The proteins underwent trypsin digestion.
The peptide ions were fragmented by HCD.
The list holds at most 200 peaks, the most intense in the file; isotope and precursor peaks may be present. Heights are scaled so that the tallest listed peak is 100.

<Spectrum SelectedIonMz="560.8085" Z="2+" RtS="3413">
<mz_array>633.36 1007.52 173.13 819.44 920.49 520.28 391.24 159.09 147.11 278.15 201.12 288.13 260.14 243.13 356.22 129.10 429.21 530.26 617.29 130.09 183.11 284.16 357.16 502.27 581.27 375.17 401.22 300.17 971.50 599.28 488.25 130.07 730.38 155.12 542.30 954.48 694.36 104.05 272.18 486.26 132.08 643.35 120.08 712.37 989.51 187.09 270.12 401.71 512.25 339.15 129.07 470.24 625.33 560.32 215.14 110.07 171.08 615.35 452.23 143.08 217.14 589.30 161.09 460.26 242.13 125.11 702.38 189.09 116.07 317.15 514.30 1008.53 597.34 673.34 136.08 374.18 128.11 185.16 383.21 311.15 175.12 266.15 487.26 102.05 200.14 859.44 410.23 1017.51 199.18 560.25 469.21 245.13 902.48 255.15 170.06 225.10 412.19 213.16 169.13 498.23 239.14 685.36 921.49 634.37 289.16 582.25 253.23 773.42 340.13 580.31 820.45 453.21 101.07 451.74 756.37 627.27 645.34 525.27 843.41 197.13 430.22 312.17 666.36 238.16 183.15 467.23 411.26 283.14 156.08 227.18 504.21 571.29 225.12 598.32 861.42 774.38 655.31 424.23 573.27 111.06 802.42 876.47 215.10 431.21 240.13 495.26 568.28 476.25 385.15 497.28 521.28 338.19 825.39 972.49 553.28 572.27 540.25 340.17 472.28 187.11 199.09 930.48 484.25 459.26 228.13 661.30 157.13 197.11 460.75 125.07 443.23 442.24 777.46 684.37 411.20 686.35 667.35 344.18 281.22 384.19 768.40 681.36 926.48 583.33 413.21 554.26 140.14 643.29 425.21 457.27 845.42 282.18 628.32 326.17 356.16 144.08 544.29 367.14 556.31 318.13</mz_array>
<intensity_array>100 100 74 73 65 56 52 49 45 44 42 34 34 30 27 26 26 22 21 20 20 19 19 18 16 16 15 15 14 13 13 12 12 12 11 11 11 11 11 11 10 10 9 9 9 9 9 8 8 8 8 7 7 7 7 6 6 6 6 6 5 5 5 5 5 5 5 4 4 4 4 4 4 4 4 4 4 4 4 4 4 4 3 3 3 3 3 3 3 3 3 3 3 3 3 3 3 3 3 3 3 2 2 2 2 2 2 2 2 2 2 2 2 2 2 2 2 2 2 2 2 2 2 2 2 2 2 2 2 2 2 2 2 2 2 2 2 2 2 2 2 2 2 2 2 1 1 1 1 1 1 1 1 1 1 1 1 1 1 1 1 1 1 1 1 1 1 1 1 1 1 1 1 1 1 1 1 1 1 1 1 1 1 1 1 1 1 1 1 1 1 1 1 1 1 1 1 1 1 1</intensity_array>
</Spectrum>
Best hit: ISTWLELMK [very strong, 99%]
Modifications: none
Elemental formula: C52H85N11O14S
Precursor error: +2.3 ppm
Bond coverage: 8 of 8
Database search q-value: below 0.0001
Neutral mass: 1119.602 Da
Residues whose order the peaks leave open: none
Explained peaks:
- imm. E, 102.05
- imm. M, 104.05
- y1-H2O, 129.10
- y1-NH3, 130.09
- y1, 147.11
- imm. W, 159.09
- int(ST-CO), 161.09
- int(ST-H2O), 171.08
- a2, 173.13
- b2-H2O, 183.11
- int(ST), 189.09
- b2, 201.12
- int(LE-CO), 215.14
- int(LM-CO), 217.14
- int(LE-H2O), 225.12
- int(LE), 243.13
- int(LM), 245.13
- int(TW-CO), 260.14
- int(TW-H2O), 270.12
- int(WL-CO), 272.18
- y2, 278.15
- b3-H2O, 284.16
- int(TW), 288.13
- int(WL), 300.17
- int(ELM-H2O), 356.16
- int(LEL), 356.22
- int(STW-H2O), 357.16
- int(ELM), 374.18
- int(STW), 375.17
- y3, 391.24
- y6-H2O²⁺, 401.22
- y6-NH3²⁺, 401.71
- y6²⁺, 410.23
- int(WLE-H2O), 411.20
- int(WLE), 429.21
- y7-H2O²⁺, 451.74
- a4, 460.26
- y7²⁺, 460.75
- b4-H2O, 470.24
- int(LELM), 487.26
- b4, 488.25
- y8-H2O²⁺, 495.26
- y4-H2O, 502.27
- y4, 520.28
- y4+i, 521.28
- int(TWLE), 530.26
- int(WLEL), 542.30
- b5-H2O, 583.33
- y5-H2O, 615.35
- y5, 633.36
- y5+i, 634.37
- a6, 702.38
- b6-H2O, 712.37
- b6, 730.38
- y6-NH3, 802.42
- y6, 819.44
- y6+i, 820.45
- y7-H2O, 902.48
- y7, 920.49
- y7+i, 921.49
- y8-H2O, 989.51
- y8, 1007.52
- y8+i, 1008.53